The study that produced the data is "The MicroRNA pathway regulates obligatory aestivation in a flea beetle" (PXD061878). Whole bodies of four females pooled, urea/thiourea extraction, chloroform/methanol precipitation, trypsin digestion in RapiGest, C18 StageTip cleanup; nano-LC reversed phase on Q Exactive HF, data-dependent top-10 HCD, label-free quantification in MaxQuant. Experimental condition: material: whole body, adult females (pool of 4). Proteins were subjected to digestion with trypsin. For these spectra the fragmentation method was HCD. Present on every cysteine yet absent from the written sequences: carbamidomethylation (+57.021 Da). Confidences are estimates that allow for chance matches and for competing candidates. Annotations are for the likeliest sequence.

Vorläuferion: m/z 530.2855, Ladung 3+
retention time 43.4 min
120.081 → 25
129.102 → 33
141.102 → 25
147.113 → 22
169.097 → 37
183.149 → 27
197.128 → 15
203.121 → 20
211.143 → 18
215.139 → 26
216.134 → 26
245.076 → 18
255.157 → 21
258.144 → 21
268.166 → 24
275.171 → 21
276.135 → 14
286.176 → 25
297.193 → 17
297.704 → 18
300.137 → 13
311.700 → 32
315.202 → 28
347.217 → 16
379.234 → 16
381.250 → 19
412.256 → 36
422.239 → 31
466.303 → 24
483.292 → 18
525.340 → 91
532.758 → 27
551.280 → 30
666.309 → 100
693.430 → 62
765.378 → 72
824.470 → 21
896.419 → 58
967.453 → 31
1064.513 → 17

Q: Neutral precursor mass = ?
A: Evaluating 3 × (m/z − 1.00728) gives 1587.835 Da.

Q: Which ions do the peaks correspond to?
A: y1 +K at 147.113 | y2 +Q at 275.171 | y3 +F at 422.239 | y4 +E at 551.280 | y5 +D at 666.309 | y6 +V at 765.378 | y7 +M at 896.419 | y8 +A at 967.453 | y9 +P at 1064.513 | y9^2 at 532.758 | b2 +SK at 216.134 | b3 +V at 315.202 | b4 +P at 412.256 | b5 +L at 525.340 | b6^2 +P at 311.700 | b7 +A at 693.430 | b7^2 at 347.217 | b8 +M at 824.470 | y1-H2O at 129.102 | y2-NH3 at 258.144 | b3-H2O at 297.193 | int. PA-CO at 141.102 | int. PA at 169.097 | int. PL-CO at 183.149 | int. VP at 197.128 | int. PL at 211.143 | int. DE at 245.076 | int. FQ at 276.135 | int. PAM at 300.137 | int. PLPA at 379.234 | immonium F at 120.081

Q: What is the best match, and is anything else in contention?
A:
* SKVPLPAMVDEFQK, 0.99

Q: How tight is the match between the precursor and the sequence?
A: That is an error of +1.0 ppm, since the calculated m/z is 530.2850.